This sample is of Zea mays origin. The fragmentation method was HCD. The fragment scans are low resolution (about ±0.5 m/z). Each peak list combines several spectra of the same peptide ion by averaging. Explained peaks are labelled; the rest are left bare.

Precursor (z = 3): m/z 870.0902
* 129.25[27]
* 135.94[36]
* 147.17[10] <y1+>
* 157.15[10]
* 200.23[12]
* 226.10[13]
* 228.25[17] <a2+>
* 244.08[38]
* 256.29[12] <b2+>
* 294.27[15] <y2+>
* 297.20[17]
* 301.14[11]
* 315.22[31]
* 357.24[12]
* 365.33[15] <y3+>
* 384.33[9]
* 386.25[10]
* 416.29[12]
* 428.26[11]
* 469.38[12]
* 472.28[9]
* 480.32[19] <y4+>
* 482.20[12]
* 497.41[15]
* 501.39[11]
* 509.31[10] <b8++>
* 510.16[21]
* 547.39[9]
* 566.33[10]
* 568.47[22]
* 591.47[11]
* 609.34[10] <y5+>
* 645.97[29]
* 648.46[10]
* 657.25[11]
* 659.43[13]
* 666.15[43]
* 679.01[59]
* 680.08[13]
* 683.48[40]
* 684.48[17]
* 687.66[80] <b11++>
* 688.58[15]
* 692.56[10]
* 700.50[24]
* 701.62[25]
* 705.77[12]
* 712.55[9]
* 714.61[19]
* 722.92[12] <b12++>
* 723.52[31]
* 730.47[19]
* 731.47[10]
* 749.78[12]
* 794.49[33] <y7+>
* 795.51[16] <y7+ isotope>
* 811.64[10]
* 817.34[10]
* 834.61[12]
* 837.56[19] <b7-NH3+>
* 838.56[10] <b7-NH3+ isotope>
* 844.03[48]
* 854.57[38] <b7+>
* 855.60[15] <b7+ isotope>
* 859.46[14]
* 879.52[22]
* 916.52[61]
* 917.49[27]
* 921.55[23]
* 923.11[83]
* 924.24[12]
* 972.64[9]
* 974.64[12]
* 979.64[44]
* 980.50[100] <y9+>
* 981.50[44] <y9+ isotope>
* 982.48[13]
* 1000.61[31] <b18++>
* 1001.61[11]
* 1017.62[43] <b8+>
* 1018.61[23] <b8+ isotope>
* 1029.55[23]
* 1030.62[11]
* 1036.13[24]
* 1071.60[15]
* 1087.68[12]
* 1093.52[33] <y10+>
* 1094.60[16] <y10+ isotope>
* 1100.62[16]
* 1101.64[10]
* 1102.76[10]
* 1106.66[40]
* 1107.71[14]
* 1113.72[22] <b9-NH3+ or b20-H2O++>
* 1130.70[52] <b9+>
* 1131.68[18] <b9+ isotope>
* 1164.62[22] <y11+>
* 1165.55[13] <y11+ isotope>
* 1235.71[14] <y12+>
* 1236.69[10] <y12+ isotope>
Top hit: RVQ[Deamidated]LADK[Acetyl]YLNEAALGEANEDAM[Oxidation]K
Match probability: 0.98
Chemical formula: C110H178N30O41S
Matched intensity: 36%
Bonds covered: 14 of 22
From protein: Ribulose bisphosphate carboxylase/oxygenase activase, chloroplastic (RCA1, Q9ZT00)
Location: 405-427
Taxon: Zea mays